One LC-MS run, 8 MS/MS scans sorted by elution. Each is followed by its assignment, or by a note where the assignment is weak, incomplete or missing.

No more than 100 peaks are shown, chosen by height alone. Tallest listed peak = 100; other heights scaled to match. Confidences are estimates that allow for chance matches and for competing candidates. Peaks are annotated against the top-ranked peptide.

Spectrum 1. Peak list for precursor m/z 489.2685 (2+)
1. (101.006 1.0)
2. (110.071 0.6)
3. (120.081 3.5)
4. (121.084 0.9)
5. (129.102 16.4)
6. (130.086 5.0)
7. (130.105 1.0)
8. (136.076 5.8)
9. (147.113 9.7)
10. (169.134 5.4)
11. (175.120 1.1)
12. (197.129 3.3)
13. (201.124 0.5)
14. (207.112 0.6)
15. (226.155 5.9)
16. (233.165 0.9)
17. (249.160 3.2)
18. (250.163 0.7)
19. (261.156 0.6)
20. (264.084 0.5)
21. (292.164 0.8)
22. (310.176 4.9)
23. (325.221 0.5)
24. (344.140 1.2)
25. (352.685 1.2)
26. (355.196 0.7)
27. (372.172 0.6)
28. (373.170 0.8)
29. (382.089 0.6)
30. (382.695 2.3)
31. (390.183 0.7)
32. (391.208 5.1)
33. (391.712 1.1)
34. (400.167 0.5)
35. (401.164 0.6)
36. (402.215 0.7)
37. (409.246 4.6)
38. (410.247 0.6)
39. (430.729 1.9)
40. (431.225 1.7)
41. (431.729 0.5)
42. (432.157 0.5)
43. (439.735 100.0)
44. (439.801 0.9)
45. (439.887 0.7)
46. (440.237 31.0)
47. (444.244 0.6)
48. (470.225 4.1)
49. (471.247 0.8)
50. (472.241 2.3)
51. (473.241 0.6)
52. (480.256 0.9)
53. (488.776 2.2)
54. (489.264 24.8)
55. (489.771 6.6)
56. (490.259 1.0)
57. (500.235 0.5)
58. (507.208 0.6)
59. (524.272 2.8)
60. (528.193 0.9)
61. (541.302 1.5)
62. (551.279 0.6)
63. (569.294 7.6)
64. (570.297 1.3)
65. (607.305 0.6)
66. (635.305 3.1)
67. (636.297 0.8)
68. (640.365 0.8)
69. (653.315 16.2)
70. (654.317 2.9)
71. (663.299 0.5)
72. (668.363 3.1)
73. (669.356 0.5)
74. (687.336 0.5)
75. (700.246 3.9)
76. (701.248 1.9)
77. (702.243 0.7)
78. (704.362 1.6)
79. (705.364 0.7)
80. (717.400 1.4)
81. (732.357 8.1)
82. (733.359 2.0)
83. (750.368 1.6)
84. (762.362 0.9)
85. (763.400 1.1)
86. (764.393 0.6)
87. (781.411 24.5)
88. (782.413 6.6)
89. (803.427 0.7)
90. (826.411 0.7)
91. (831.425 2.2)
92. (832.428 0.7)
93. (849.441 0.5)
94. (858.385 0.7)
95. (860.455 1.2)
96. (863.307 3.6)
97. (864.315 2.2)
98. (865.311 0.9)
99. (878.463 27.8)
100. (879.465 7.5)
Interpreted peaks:
ion	m/z
y1	147.113
y2	310.176
y3	409.246
y4	524.272
y5	653.315
y6	781.411
y6^2+	391.208
y7	878.463
y7^2+	439.735
b2	197.129
b3	325.221
b5	569.294
b6	668.363
b7	831.425
y1-18	129.102
y1-17	130.086
y2-18	292.164
y5-18	635.305
y6-18	763.400
y6-17^2+	382.695
y7-18	860.455
y7-18^2+	430.729
y7-17^2+	431.225
b5-18	551.279
a2	169.134
a5	541.302
a6	640.365
a7	803.427
int. PK	226.155
int. PKE	355.196
int. KED	373.170
int. PKED	470.225
int. KEDV	472.241
int. EDVY	507.208
int. PKEDVY	732.357
imm(Y)	136.076
y1-18 isotope	130.105
y6^2+ isotope	391.712
y3 isotope	410.247
y7-17^2+ isotope	431.729
y7^2+ isotope	440.237
int. KEDV isotope	473.241
b5 isotope	570.297
y5 isotope	654.317
int. PKEDVY isotope	733.359
y6 isotope	782.413
b7 isotope	832.428
y7 isotope	879.465
Proposed sequence: VPKEDVYK (secure, 99%)
Elemental formula: C45H72N10O14
Bond coverage: 7 of 7
Source protein: UTP--glucose-1-phosphate uridylyltransferase (MMP1091, Q6LYA0)
Species: Methanococcus maripaludis

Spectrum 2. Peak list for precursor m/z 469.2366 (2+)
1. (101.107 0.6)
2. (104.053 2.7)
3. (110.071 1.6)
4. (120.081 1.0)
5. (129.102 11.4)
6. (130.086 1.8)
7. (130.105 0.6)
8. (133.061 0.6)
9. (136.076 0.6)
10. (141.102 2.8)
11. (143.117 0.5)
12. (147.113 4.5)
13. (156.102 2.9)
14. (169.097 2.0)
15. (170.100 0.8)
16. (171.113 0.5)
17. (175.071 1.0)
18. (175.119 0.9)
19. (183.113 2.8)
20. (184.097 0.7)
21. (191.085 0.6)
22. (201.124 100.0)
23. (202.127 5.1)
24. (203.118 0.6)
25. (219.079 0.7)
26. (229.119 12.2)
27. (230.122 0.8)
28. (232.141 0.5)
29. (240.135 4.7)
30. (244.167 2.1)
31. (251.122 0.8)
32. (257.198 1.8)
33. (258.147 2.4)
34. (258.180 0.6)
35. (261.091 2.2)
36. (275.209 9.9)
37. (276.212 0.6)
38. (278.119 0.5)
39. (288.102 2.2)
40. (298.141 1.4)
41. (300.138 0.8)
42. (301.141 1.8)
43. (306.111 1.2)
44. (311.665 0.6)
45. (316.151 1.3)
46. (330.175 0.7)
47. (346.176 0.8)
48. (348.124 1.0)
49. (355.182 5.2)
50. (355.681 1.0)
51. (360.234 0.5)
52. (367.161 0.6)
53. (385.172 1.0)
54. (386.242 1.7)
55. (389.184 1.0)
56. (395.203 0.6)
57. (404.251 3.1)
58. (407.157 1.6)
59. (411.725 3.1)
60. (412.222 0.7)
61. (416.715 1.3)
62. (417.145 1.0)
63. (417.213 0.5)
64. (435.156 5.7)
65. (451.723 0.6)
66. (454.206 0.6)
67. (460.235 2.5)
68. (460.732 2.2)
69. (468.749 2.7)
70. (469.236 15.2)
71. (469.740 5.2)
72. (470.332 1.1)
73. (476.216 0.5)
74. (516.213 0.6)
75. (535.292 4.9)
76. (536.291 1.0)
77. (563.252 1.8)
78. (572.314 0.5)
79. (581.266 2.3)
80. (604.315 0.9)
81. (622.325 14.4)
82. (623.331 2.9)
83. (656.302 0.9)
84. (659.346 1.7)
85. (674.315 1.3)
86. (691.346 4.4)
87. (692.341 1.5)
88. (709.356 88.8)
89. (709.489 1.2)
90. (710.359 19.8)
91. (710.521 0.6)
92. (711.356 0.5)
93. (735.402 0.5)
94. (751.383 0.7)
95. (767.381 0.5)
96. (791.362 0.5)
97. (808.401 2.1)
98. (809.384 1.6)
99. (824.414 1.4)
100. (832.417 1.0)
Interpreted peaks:
ion	m/z
y1	147.113
y2	275.209
y3	404.251
y4	535.292
y5	622.325
y5^2+	311.665
y6	709.356
y6^2+	355.182
y7^2+	411.725
b2	229.119
b3	316.151
b7	791.362
y1-18	129.102
y1-17	130.086
y2-18	257.198
y2-17	258.180
y3-18	386.242
y5-18	604.315
y6-18	691.346
y6-18^2+	346.176
b3-18	298.141
b4-18	385.172
b5-18	516.213
a2	201.124
parent-18^2+	460.235
parent^2+	469.236
int. SS	175.071
int. SM-28	191.085
int. SM	219.079
int. EK-18	240.135
int. EK	258.147
int. ME	261.091
int. SSM-18	288.102
int. SSM	306.111
int. SME	348.124
int. MEK	389.184
int. SSME	435.156
int. SMEK	476.216
imm(K)	101.107
imm(M)	104.053
y1-18 isotope	130.105
a2 isotope	202.127
b2 isotope	230.122
y2 isotope	276.212
y6^2+ isotope	355.681
parent-18^2+ isotope	460.732
parent^2+ isotope	469.740
y4 isotope	536.291
y5 isotope	623.331
y6 isotope	710.359
y6 2nd isotope	711.356
Proposed sequence: DISSMEKK (secure, 99%)
Elemental formula: C38H68N10O15S
Bond coverage: 7 of 7
Source protein: Global nitrogen regulator NrpR (nrpR, Q6LZL7)
Species: Methanococcus maripaludis

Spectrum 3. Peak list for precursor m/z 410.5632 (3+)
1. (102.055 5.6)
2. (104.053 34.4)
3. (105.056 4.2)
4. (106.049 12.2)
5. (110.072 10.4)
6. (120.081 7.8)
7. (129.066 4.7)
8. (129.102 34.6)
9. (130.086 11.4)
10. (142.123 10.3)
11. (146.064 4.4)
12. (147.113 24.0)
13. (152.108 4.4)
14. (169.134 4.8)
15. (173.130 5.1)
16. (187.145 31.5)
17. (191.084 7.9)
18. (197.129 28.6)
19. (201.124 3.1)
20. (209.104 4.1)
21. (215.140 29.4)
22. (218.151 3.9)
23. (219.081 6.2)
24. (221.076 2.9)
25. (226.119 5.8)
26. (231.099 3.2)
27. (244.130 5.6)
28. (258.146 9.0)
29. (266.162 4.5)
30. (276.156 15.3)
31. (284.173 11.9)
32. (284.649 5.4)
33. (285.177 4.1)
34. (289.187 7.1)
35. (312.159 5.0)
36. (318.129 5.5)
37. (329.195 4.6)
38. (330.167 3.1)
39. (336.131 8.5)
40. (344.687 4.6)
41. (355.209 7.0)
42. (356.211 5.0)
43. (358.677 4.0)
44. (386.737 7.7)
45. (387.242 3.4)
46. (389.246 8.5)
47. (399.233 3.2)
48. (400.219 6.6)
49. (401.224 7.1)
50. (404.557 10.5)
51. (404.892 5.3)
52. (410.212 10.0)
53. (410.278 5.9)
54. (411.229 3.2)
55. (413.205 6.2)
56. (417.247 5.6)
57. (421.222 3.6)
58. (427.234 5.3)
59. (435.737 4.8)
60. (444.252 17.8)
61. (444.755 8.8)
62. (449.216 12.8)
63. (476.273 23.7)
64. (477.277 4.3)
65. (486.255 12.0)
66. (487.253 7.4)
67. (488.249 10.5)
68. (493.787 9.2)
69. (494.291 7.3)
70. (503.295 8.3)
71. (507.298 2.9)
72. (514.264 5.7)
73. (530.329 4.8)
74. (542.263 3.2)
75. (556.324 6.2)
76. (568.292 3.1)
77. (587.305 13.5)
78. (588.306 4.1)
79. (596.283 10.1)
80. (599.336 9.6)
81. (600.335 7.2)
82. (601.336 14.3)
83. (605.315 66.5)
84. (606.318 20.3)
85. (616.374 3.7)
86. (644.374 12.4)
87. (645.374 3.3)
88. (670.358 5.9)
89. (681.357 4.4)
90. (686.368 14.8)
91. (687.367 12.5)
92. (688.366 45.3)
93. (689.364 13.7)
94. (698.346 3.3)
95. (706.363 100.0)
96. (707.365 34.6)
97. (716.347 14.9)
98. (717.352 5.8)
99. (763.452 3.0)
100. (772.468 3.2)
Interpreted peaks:
ion	m/z
y1	147.113
y3	389.246
y4	503.295
y5	616.374
y6	763.452
y8^2+	507.298
b7^2+	421.222
y1-18	129.102
y1-17	130.086
b3-18	336.131
b4-18	449.216
b5-18	596.283
a1	102.055
parent-18^3+	404.557
imm(H)	110.072
imm(F)	120.081
parent-18^3+ isotope	404.892
Proposed sequence: ESHLFLNNKK (probable, 90%)
Elemental formula: C55H88N16O16
Bond coverage: 6 of 9
Source protein: Uncharacterized protein (MMP0991, Q6LYK0)
Species: Methanococcus maripaludis

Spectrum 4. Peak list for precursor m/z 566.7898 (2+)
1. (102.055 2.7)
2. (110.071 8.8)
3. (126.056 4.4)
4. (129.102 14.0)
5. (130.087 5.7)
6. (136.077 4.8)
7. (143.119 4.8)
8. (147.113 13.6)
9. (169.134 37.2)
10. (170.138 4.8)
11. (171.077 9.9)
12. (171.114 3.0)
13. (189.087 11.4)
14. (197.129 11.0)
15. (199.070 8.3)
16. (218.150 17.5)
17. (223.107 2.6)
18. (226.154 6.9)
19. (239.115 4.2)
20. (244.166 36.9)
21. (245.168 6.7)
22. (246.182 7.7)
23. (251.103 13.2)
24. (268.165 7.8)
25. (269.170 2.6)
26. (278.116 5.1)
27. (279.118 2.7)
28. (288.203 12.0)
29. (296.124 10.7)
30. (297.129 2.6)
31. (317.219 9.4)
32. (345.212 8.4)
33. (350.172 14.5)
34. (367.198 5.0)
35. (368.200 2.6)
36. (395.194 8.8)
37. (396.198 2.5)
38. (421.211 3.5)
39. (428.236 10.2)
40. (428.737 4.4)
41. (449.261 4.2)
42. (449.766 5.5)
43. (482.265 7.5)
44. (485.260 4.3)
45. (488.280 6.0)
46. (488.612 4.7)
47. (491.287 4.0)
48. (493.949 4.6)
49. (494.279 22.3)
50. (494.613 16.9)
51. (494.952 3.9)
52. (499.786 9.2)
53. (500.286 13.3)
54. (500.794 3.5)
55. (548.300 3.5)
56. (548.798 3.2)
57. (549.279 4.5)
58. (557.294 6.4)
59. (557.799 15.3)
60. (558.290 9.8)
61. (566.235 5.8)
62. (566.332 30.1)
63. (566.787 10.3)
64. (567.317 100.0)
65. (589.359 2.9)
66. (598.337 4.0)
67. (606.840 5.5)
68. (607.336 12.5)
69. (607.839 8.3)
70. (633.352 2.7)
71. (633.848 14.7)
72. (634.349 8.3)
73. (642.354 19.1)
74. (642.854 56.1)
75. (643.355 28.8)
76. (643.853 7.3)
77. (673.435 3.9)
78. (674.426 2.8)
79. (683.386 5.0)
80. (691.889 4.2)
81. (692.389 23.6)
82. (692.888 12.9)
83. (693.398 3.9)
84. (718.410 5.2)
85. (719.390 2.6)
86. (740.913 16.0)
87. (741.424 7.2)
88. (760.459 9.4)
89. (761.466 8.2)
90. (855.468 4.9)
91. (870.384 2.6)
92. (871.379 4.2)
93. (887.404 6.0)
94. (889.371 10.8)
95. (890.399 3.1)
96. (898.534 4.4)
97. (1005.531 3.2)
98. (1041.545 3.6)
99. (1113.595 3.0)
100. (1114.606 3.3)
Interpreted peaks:
ion	m/z
y1	147.113
y2	246.182
y5	589.359
y6	718.410
y7	855.468
y7^2+	428.236
y8^2+	485.260
b2	278.116
b7	887.404
y1-18	129.102
y1-17	130.087
b7-17	870.384
parent^2+	566.787
imm(E)	102.055
imm(H)	110.071
imm(Y)	136.077
y7^2+ isotope	428.737
Proposed sequence: YNHETLEVK (probable, 90%)
Elemental formula: C50H77N13O17
Bond coverage: 6 of 8
Source protein: UvrABC system protein A (uvrA, Q6LZA0)
Species: Methanococcus maripaludis

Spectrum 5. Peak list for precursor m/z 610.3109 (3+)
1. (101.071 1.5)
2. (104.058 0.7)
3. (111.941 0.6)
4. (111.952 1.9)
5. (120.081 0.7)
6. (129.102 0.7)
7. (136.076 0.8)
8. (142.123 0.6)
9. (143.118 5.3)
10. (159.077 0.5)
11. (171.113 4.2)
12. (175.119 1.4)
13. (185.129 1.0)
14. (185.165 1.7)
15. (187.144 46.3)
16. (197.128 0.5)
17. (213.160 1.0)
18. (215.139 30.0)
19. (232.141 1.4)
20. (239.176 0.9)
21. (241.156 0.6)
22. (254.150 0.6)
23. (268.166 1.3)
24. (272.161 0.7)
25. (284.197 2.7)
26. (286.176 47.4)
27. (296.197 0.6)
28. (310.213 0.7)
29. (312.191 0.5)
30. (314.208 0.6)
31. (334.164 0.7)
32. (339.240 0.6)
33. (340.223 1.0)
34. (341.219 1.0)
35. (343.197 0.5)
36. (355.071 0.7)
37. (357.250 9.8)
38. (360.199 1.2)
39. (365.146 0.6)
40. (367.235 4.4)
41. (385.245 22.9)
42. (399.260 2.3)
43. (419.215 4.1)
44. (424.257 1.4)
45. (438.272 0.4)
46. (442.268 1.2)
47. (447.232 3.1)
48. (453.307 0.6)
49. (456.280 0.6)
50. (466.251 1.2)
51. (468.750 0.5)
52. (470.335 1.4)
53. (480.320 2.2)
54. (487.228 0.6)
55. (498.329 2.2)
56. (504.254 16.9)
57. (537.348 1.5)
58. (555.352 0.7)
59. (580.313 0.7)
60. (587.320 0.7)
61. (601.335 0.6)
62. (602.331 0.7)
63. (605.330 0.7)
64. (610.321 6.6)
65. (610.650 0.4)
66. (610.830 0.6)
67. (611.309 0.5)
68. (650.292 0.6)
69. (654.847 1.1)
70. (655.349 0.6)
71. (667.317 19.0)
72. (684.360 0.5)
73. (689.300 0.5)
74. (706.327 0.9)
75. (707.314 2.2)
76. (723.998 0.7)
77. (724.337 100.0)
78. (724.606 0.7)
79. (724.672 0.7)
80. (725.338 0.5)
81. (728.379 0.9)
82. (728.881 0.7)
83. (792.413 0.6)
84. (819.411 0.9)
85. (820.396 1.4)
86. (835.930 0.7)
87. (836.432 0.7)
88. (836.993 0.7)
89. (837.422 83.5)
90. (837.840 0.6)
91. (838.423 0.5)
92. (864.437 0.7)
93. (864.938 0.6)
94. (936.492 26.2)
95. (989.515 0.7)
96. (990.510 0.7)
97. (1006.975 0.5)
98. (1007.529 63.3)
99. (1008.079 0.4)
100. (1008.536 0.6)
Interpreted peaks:
ion	m/z
y1	175.119
y4	466.251
y6	684.360
y11^2+	654.847
y12^2+	728.379
y13^2+	792.413
y14^2+	835.930
y15^2+	864.437
b2	159.077
y6-17^2+	334.164
imm(Q)	101.071
imm(F)	120.081
y11^2+ isotope	655.349
y12^2+ isotope	728.881
y14^2+ isotope	836.432
y15^2+ isotope	864.938
Proposed sequence: TGSQFPREELFAPGHR (uncertain, 60%)

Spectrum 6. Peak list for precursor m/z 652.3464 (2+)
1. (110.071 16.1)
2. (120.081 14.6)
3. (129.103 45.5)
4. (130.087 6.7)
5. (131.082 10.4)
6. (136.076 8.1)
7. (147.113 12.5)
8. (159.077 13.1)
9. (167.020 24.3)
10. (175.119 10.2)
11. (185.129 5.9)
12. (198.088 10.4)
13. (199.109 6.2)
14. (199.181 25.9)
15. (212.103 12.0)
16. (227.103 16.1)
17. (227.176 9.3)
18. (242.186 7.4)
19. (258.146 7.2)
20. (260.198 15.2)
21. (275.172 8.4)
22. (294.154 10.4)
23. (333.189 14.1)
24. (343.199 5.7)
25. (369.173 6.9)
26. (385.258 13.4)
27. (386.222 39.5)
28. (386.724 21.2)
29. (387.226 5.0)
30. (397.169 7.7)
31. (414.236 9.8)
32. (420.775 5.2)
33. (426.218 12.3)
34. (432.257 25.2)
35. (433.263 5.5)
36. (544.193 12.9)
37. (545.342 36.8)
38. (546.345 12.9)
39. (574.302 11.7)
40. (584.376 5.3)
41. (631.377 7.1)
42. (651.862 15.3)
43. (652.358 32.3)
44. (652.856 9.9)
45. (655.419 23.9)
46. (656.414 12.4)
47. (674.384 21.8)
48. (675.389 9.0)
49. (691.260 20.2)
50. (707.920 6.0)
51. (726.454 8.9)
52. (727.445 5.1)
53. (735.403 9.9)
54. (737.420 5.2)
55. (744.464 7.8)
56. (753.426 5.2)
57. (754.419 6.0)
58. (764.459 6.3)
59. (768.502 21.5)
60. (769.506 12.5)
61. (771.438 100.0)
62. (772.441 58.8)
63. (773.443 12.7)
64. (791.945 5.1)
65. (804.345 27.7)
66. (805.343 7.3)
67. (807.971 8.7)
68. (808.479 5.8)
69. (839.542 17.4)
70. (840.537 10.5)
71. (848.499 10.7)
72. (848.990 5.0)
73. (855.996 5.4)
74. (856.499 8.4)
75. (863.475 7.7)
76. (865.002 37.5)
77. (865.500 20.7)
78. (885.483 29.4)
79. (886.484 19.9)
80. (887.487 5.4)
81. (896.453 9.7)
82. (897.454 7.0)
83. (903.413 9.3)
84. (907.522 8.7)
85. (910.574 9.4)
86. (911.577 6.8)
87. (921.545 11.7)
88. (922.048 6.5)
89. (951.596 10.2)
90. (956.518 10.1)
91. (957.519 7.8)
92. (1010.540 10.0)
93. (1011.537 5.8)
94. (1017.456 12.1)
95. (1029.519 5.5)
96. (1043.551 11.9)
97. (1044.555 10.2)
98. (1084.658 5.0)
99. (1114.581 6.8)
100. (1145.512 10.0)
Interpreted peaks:
ion	m/z
y1	147.113
y2	275.172
y7	863.475
y8	1010.540
y9^2+	574.302
b3	294.154
b9	1029.519
y1-17	130.087
y2-17	258.146
a2	129.103
imm(H)	110.071
imm(F)	120.081
y8 isotope	1011.537
Proposed sequence: VGHFDVFNLQK (probable, 90%)
Elemental formula: C61H90N16O16
Bond coverage: 5 of 10
Source protein: Phosphoadenosine phosphosulphate reductase domain-containing protein (MMP1232, Q6LXW4)
Species: Methanococcus maripaludis
Apparently also in the isolation window: LKALASAIAASANPEIVSAR (3+), giving y1 175.119, b2 242.186, y3 333.189, y4 432.257, y5 545.342, b6 584.376, b7 655.419, y6 674.384, b8 768.502, y7 771.438, b9 839.542, y8 885.483, b10 910.574, y9 956.518, y10 1043.551

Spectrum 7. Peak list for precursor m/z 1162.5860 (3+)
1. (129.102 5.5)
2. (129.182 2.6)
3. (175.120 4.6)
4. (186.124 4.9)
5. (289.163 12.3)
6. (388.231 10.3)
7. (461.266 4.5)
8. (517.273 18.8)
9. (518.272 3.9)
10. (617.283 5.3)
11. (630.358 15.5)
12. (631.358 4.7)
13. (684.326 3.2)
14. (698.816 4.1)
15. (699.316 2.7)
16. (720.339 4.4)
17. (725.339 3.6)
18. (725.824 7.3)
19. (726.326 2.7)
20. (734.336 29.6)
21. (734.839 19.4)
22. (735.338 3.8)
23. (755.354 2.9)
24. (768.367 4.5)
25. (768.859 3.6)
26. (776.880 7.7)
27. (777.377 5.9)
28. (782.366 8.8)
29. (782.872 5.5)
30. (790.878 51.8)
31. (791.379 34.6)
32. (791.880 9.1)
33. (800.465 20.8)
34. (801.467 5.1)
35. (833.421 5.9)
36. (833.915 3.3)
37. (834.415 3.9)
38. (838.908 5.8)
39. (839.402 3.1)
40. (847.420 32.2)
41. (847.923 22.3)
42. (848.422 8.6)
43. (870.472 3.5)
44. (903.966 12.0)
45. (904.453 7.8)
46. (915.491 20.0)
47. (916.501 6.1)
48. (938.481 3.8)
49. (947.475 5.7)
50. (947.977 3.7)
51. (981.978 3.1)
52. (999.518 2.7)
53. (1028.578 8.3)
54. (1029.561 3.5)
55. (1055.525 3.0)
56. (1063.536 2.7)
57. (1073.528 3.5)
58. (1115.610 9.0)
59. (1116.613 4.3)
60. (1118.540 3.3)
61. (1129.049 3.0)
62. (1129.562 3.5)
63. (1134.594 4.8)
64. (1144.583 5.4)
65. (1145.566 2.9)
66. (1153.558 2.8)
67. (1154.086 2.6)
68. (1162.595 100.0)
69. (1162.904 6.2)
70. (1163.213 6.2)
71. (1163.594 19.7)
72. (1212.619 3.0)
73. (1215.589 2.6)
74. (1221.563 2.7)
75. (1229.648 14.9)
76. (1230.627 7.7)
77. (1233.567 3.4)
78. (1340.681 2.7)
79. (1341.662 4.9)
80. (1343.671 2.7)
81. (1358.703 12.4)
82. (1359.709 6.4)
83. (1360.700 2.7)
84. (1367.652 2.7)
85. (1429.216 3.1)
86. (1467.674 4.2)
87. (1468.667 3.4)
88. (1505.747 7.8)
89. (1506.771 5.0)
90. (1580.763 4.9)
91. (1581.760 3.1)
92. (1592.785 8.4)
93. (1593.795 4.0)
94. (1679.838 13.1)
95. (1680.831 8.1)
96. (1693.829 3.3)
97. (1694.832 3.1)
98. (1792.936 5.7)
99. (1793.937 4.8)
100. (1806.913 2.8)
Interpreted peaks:
ion	m/z
y1	175.120
y2	289.163
y3	388.231
y4	517.273
y5	630.358
y7	800.465
y8	915.491
y9	1028.578
y10	1115.610
y11	1229.648
y12	1358.703
y13	1505.747
y14	1592.785
y15	1679.838
y16	1792.936
y24^2+	1341.662
b10	1118.540
b11	1233.567
b11^2+	617.283
b12^2+	698.816
b13	1467.674
b13^2+	734.336
b14	1580.763
b14^2+	790.878
b15	1693.829
b15^2+	847.420
b16	1806.913
b16^2+	903.966
b17^2+	947.475
b20^2+	1129.049
y11-17	1212.619
y12-18	1340.681
b4-18	461.266
b13-18^2+	725.339
b13-17^2+	725.824
b14-17^2+	782.366
b15-17^2+	838.908
b17-18^2+	938.481
b18-18^2+	981.978
b19-18^2+	1055.525
a2	186.124
y4 isotope	518.272
y5 isotope	631.358
b12^2+ isotope	699.316
b13-17^2+ isotope	726.326
b13^2+ isotope	734.839
b13^2+ 2nd isotope	735.338
b14-17^2+ isotope	782.872
b14^2+ isotope	791.379
b14^2+ 2nd isotope	791.880
y7 isotope	801.467
b15-17^2+ isotope	839.402
b15^2+ isotope	847.923
b15^2+ 2nd isotope	848.422
y8 isotope	916.501
b17^2+ isotope	947.977
y10 isotope	1116.613
y12 isotope	1359.709
b13 isotope	1468.667
b14 isotope	1581.760
y14 isotope	1593.795
y15 isotope	1680.831
b15 isotope	1694.832
y16 isotope	1793.937
Proposed sequence: NVKHPNNNAEDYALIISSFENSIDGIIEVNR (secure, 99%)
Elemental formula: C151H237N43O52
Bond coverage: 21 of 30
Source protein: UDP-N-acetylglucosamine 3-dehydrogenase (MMP0352, Q6M0B9)
Species: Methanococcus maripaludis

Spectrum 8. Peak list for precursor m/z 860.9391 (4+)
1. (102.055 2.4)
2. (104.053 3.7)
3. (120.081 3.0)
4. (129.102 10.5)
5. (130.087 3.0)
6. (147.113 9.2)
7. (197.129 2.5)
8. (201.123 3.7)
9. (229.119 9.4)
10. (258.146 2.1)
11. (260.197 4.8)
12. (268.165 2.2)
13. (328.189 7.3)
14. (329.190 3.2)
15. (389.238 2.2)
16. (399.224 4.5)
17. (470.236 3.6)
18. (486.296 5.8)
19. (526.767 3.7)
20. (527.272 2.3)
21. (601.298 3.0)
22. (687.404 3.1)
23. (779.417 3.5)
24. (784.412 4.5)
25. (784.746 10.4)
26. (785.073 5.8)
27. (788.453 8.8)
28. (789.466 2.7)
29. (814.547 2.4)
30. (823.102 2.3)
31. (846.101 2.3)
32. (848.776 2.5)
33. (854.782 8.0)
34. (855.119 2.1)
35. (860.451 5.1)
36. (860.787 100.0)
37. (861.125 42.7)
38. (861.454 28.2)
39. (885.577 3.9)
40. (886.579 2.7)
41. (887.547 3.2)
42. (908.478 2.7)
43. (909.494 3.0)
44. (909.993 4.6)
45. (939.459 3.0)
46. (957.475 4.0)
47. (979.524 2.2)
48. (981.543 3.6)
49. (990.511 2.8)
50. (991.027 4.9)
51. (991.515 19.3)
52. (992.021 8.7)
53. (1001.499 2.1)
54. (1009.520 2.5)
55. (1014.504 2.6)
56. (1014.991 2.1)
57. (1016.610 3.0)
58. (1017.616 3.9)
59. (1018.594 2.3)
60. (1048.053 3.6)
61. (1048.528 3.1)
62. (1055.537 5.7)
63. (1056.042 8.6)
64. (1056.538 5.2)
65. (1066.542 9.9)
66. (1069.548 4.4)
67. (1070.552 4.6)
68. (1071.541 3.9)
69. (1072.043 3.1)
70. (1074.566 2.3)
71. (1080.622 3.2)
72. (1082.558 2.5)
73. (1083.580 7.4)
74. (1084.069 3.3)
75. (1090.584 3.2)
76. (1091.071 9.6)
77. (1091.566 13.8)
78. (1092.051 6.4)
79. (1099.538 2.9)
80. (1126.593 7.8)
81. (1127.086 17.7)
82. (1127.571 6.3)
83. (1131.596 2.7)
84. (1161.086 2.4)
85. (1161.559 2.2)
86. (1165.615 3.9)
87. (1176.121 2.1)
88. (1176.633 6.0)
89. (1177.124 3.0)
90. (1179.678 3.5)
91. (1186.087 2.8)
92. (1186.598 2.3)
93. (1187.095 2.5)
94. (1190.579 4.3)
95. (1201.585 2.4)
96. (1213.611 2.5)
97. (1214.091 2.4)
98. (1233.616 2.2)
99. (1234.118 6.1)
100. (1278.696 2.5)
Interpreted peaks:
ion	m/z
y1	147.113
y3	389.238
y6	687.404
y7	788.453
y10	1131.596
y17^2+	1014.504
y20^2+	1186.087
b9	957.475
b10	1070.552
b11	1201.585
b11^2+	601.298
y1-18	129.102
y1-17	130.087
y2-18	258.146
y21-18^2+	1233.616
y21-17^2+	1234.118
b9-18	939.459
b9-18^2+	470.236
b10-18^2+	526.767
int. VID	328.189
imm(E)	102.055
imm(M)	104.053
imm(F)	120.081
int. VID isotope	329.190
b10-18^2+ isotope	527.272
y20^2+ isotope	1186.598
y20^2+ 2nd isotope	1187.095
Proposed sequence: GAELKDNQTIMVIDDFKYDIDEVTAQVLEK (probable, 90%)
Elemental formula: C151H242N36O53S
Bond coverage: 9 of 29
Source protein: ATP/GTP-binding site motif A (P-loop):Molybdopterin-guanine dinucleotide biosynthesis protein (mobB, Q6LXB1)
Species: Methanococcus maripaludis
Apparently also in the isolation window: IPLLGQEMVVVKLDTDDDLAIVGTEAYEGVIK (4+), giving y2 260.197, y8 908.478, b9 981.543, y9 1009.520, y10 1066.542, y11 1165.615, b11 1179.678, y12 1278.696

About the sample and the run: Species listed for the study: Nitratidesulfovibrio vulgaris str. Hildenborough and Methanococcus maripaludis S2. Sample details: treatment: monoculture; material: whole cells; medium: CCMA medium, anaerobic, 37 °C; time: stationary phase. Proteolytic enzyme: trypsin. Tandem mass spectra were obtained on Orbitrap Exploris 480 by means of HCD fragmentation.